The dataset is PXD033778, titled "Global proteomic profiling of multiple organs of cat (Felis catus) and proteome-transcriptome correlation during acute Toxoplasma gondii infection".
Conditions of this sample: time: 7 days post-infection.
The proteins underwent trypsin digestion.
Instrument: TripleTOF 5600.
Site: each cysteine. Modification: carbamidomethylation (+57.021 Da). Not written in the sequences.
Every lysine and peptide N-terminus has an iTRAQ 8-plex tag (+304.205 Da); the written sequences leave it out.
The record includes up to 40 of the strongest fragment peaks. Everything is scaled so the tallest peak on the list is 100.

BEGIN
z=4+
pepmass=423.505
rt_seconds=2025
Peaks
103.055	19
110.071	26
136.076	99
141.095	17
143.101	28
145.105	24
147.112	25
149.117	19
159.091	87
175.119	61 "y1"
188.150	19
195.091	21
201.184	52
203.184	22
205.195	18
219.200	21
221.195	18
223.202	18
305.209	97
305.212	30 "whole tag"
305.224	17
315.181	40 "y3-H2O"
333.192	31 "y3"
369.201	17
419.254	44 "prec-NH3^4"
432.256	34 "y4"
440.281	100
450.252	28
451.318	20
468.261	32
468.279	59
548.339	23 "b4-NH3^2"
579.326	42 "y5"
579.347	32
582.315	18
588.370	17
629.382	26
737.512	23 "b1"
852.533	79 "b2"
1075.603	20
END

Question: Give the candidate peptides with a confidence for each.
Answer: KDFIFVSAR - 99%